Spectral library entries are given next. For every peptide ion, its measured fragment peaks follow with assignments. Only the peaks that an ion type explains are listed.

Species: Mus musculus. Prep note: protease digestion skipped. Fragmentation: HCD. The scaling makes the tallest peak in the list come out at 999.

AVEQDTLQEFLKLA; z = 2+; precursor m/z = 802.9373
[101.072 228] [imm(Q)],
[102.056 395] [imm(E)],
[120.082 931] [imm(F)],
[143.119 999] [a2],
[171.113 713] [b2],
[203.140 211] [y2],
[300.157 157] [b3],
[331.235 478] [y3],
[405.179 67] [internal QEF],
[444.320 98] [y4],
[591.389 79] [y5],
[720.432 69] [y6],
[1177.652 100] [y10],
[1434.755 74] [y12]
Certainty: 0.99

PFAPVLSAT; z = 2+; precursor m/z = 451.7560
[102.056 177] [y1-H2O],
[120.066 999] [y1],
[120.081 264] [imm(F)],
[131.082 253] [internal SA-CO],
[141.066 77] [internal SA-H2O],
[159.077 332] [internal SA],
[169.134 463] [internal PV-CO],
[173.093 486] [y2-H2O],
[183.113 312] [internal LS-H2O],
[191.103 351] [y2],
[197.129 521] [internal PV],
[201.124 201] [internal LS],
[217.134 620] [a2],
[245.129 603] [b2],
[260.125 517] [y3-H2O],
[268.166 168] [internal APV],
[310.213 302] [internal PVL],
[316.166 825] [b3],
[373.210 86] [y4-H2O],
[381.251 110] [internal APVL],
[397.246 154] [internal PVLS],
[413.220 260] [b4],
[442.749 104] [precursor-H2O 2+],
[468.283 119] [internal PVLSA],
[484.293 210] [a5],
[512.288 908] [b5],
[597.378 150] [a6],
[625.373 324] [b6],
[640.368 79] [y7-H2O],
[694.394 177] [b7-H2O],
[712.404 104] [b7]
Certainty: 0.99

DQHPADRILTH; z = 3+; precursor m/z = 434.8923
[110.072 999] [imm(H)],
[156.077 569] [y1],
[227.067 101] [b2-NH3],
[235.120 76] [internal HP],
[239.115 40] [y2-H2O],
[244.094 74] [b2],
[257.125 94] [y2],
[353.862 125] [y9 3+],
[363.142 72] [b3-H2O],
[381.153 130] [b3],
[413.233 48] [y7 2+],
[440.226 36] [internal PADR],
[452.755 88] [y8-H2O 2+],
[461.760 746] [y8 2+],
[521.284 120] [y9-H2O 2+],
[530.290 129] [y9 2+],
[666.395 59] [internal PADRIL],
[825.459 67] [y7],
[922.513 98] [y8]
Certainty: 0.99